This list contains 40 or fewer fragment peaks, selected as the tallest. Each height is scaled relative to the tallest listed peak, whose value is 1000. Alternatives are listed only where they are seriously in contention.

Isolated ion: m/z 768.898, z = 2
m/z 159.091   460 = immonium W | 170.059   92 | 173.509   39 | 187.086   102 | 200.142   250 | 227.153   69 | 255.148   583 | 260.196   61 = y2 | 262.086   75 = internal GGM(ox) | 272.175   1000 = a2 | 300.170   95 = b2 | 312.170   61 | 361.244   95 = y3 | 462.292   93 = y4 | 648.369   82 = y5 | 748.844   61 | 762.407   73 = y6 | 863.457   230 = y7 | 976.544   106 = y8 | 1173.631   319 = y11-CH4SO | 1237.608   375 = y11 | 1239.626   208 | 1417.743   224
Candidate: WLGGM(ox)LTNWTTIK
ID confidence: 99%
PTMs: oxidation on M5
Share of listed intensity explained: 64%
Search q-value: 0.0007
Order not fixed by the main ion series: W1-L2, G3-M5, I12-K13

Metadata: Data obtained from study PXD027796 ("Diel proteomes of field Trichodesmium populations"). Experimental condition: organism: Trichodesmium; material: colonies of mixed morphology; setting: open ocean surface, subtropical Atlantic; extract: SDS protein extract, tryptic digest. Digest: trypsin. Acquisition instrument: Q Exactive HF.